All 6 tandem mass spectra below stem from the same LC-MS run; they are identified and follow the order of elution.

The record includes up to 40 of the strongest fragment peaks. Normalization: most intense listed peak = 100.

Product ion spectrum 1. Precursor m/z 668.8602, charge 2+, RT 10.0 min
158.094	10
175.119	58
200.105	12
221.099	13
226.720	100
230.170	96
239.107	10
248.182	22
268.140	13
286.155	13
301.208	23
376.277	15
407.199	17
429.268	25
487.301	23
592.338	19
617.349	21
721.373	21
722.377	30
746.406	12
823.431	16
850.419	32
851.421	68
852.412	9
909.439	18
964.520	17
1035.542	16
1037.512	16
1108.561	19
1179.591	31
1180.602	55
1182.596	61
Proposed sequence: [TMT6plex]-AQYEEIAQR
Assignment confidence: strong
Other contenders: none found
Modified residues: a TMT 6/10/11-plex tag on the N-terminus
Identified fragments:
- 158.094: y1-NH3
- 175.119: y1
- 230.170: cleaved tag
- 286.155: y2-NH3
- 301.208: b1
- 429.268: b2
- 487.301: y4
- 592.338: b3
- 721.373: b4
- 850.419: b5

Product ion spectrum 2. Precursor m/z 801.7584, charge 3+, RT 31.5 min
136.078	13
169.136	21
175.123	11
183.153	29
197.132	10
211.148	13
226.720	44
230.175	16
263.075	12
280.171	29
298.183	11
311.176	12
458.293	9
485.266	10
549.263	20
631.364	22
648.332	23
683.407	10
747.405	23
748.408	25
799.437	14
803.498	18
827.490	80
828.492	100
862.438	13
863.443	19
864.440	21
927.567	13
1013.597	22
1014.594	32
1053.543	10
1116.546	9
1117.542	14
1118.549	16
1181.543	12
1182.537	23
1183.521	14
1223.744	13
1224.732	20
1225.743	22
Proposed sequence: [TMT6plex]-GM[Oxidation]DVVDM[Oxidation]GNPLSVPVGGATLGR
Assignment confidence: strong
Other contenders: none found
Modified residues: a TMT 6/10/11-plex tag on the N-terminus, oxidation on M2 and oxidation on M7
Identified fragments:
- 175.123: y1
- 230.175: cleaved tag
- 280.171: int PLS-H2O
- 298.183: int PLS
- 311.176: int PVGG
- 485.266: b3-CH4SO
- 549.263: b3
- 631.364: y7
- 648.332: b4
- 683.407: b5-CH4SO
- 747.405: b5
- 827.490: y9
- 862.438: b6
- 1013.597: y11
- 1116.546: b9-CH4SO
- 1223.744: y13

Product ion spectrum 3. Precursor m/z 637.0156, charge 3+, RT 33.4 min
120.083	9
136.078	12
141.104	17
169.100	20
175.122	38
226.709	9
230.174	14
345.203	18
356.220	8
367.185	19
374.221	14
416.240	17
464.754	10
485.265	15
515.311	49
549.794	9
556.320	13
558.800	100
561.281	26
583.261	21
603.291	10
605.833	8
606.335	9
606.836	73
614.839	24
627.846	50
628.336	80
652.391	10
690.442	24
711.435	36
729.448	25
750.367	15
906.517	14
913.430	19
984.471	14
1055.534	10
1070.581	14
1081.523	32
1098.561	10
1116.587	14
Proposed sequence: [TMT6plex]-DAVITVPAYFNDAQR
Assignment confidence: very strong
Other contenders: none found
Modified residues: a TMT 6/10/11-plex tag on the N-terminus
Identified fragments:
- 120.083: imm F
- 136.078: imm Y
- 175.122: y1
- 230.174: cleaved tag
- 345.203: b1
- 374.221: y3
- 416.240: b2
- 515.311: b3
- 603.291: y5
- 711.435: b5-H2O
- 729.448: b5
- 750.367: y6
- 913.430: y7
- 984.471: y8
- 1081.523: y9

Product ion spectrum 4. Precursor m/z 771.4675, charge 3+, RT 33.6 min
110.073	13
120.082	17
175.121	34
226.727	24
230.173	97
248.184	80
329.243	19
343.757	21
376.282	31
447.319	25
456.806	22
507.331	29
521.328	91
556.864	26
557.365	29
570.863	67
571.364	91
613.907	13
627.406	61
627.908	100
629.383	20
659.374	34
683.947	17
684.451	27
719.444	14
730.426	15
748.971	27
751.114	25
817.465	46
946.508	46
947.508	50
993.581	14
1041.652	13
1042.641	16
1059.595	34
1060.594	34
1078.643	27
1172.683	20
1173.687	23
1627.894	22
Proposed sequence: [TMT6plex]-VK[TMT6plex]PEEVLIESTGVIGQR
Assignment confidence: very strong
Other contenders: none found
Modified residues: a TMT 6/10/11-plex tag on the N-terminus and a TMT 6/10/11-plex tag on K2
Identified fragments:
- 175.121: y1
- 230.173: cleaved tag
- 329.243: b1
- 343.757: b2²⁺
- 456.806: b4²⁺
- 521.328: b5²⁺
- 570.863: b6²⁺
- 571.364: b6²⁺ 13C
- 627.406: b7²⁺
- 629.383: y6
- 683.947: b8²⁺
- 684.451: b8²⁺ 13C
- 730.426: y7
- 817.465: y8
- 946.508: y9
- 947.508: y9 13C
- 1041.652: b5
- 1042.641: b5 13C
- 1059.595: y10
- 1060.594: y10 13C
- 1172.683: y11
- 1173.687: y11 13C

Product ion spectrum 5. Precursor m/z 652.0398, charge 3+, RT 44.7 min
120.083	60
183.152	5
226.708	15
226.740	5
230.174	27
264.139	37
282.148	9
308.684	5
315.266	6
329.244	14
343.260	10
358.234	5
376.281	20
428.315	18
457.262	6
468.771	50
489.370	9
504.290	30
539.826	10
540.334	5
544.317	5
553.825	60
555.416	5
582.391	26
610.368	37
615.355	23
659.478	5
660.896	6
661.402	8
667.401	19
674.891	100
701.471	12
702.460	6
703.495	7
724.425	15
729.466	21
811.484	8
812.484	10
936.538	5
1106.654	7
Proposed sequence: [TMT6plex]-QWAPVFSELPLGPQR
Assignment confidence: strong
Other contenders: none found
Modified residues: a TMT 6/10/11-plex tag on the N-terminus
Identified fragments:
- 120.083: imm F
- 230.174: cleaved tag
- 358.234: b1
- 457.262: y4
- 544.317: b2
- 615.355: b3
- 667.401: y6
- 811.484: b5

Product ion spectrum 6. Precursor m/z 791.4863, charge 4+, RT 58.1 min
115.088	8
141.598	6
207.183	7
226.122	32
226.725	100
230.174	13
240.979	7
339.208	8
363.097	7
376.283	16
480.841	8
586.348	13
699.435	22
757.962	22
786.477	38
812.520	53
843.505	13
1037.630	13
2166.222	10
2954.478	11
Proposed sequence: [TMT6plex]-LQDILPQIISQLGPDNLDNLK[TMT6plex]K[TMT6plex]
Assignment confidence: strong
Other contenders: none found
Modified residues: a TMT 6/10/11-plex tag on the N-terminus, a TMT 6/10/11-plex tag on K21 and a TMT 6/10/11-plex tag on K22
Identified fragments:
- 226.122: int PQ
- 230.174: cleaved tag
- 339.208: int LPQ
- 376.283: y1
- 480.841: y4²⁺
- 586.348: b3
- 699.435: b4
- 757.962: y9²⁺
- 786.477: y10²⁺
- 812.520: b5
- 1037.630: b7

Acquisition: Taxonomy: Arabidopsis thaliana. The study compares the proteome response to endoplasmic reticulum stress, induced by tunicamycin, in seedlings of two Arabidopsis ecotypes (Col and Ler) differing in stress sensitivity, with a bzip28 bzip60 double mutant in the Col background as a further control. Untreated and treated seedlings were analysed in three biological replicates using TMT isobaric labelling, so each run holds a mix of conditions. Experimental condition: material: whole seedlings. Digestion of the proteins employed trypsin. The fragmentation method was HCD, and the measurements were made on Q Exactive.